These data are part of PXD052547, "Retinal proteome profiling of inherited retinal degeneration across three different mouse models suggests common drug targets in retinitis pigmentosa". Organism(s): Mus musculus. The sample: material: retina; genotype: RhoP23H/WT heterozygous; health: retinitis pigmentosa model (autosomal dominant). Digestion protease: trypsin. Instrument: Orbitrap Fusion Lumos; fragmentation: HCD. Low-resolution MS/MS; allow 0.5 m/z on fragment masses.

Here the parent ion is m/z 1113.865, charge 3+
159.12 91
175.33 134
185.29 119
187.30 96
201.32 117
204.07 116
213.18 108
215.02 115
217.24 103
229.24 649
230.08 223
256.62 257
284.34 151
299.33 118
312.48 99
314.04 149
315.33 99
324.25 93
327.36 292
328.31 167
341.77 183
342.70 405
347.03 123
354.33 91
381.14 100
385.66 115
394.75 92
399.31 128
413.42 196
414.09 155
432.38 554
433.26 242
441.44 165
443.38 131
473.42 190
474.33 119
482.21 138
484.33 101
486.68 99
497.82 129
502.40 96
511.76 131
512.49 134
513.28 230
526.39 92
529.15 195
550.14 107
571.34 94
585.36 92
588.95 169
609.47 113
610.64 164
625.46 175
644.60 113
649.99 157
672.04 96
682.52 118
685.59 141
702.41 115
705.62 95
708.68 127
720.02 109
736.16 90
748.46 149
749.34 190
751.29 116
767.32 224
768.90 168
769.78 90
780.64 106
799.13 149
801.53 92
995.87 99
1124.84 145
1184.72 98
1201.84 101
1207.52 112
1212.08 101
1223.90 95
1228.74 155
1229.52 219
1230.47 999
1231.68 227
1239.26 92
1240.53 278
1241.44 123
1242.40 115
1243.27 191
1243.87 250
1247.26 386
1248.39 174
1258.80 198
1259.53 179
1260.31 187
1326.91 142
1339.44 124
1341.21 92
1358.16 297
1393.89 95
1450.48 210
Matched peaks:
- y_2, 204.07
- y_5, 529.15
- y_10, 1229.52
- y_20(2+), 1243.27
- b_2, 229.24
- b_6, 625.46
- b_3-18 or y_3-17, 324.25
Possible peptides:
  VEIVAINDPFIDLNYMVYM(+15.99)FQYDSTHGK isolated at M+1	0.45
  VEIVAIN(+0.98)DPFIDLNYMVYM(+15.99)FQYDSTHGK	0.10
  VEIVAINDPFIDLNYMVYM(+15.99)FQ(+0.98)YDSTHGK	0.05
  VEIVAINDPFIDLN(+0.98)YMVYM(+15.99)FQYDSTHGK	0.05